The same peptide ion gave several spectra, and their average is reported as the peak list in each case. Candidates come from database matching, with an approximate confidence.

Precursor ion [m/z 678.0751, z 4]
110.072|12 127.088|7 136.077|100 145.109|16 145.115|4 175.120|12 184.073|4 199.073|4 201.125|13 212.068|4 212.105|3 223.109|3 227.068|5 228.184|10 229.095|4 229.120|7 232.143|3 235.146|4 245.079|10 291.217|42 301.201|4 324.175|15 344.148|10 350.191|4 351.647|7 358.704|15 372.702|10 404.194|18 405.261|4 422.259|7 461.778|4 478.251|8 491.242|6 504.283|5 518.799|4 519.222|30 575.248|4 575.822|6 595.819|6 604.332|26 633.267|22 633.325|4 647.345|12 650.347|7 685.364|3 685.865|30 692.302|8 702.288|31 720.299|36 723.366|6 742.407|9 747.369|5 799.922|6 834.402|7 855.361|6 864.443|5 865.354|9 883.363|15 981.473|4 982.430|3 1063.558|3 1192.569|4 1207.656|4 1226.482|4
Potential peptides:
1. [iTRAQ4plex]-SGDDNSYVEDIYGNNK[iTRAQ4plex]NNMK[iTRAQ4plex] (99%)
Theoretical neutral mass: 2708.2713 Da
Explained intensity: 72%
Bond coverage: 17 of 19
Order not fixed by the main ion series: G2-D3
Fragment ions:
  136.077 imm(Y)
  145.109 whole tag
  201.125 VE-CO internal
  227.068 ED-H2O internal
  229.095 NN internal
  229.120 VE internal
  232.143 b1
  245.079 ED internal
  291.217 y1
  344.148 VED internal
  404.194 b3
  422.259 y2
  461.778 y5^2
  518.799 y6^2
  519.222 b4
  575.822 y7^2
  595.819 y8-NH3^2
  604.332 y8^2
  633.267 b5
  633.325 y4-NH3
  650.347 y4
  685.865 y9^2
  692.302 a6
  702.288 b6-H2O
  720.299 b6
  742.407 y10^2
  799.922 y11^2
  855.361 a7
  864.443 y12^2
  865.354 b7-H2O
  883.363 b7
  982.430 b8
  1207.656 y8

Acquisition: Organism(s): Plasmodium falciparum. Precursors were fragmented using HCD.